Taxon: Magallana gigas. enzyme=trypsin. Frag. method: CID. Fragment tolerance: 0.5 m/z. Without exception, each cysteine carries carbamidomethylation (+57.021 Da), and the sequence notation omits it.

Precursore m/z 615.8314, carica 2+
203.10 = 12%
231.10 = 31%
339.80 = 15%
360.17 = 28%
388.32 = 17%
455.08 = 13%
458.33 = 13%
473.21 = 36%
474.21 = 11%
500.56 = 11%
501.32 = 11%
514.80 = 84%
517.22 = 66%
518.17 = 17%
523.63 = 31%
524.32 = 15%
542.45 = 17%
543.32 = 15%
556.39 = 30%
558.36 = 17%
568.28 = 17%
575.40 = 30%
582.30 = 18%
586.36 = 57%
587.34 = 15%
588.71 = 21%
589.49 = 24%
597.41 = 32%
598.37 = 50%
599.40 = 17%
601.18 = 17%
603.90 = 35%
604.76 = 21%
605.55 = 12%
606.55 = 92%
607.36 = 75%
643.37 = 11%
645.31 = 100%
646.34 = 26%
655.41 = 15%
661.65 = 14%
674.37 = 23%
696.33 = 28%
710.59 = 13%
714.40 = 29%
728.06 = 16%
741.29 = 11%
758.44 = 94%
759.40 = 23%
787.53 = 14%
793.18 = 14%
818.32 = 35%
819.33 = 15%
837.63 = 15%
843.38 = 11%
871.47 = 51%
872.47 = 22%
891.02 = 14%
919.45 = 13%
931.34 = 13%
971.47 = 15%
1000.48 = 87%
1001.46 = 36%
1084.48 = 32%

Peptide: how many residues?
10 amino acid residues.

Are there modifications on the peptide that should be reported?
No, nothing to report.

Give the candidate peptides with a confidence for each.
1) TEELLQEQLK (secure, 99%)

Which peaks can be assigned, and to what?
203.10 = a2 | 231.10 = b2 | 360.17 = b3 | 388.32 = y3 | 473.21 = b4 | 474.21 = b4 M+1 | 517.22 = y4 | 518.17 = y4 M+1 | 568.28 = b5-H2O | 586.36 = b5 | 587.34 = b5 M+1 | 606.55 = p-H2O^2+ | 645.31 = y5 | 646.34 = y5 M+1 | 696.33 = b6-H2O | 714.40 = b6 | 758.44 = y6 | 759.40 = y6 M+1 | 843.38 = b7 | 871.47 = y7 | 872.47 = y7 M+1 | 971.47 = b8 | 1000.48 = y8 | 1001.46 = y8 M+1 | 1084.48 = b9

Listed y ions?
y3, y4, y5, y6, y7 and y8.

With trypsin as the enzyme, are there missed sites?
No.

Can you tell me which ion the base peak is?
The ion observed at m/z 645.31 is y5. It represents the last 5 residues (QEQLK), charge 1+.

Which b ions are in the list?
b2, b3, b4, b5, b6, b7, b8 and b9.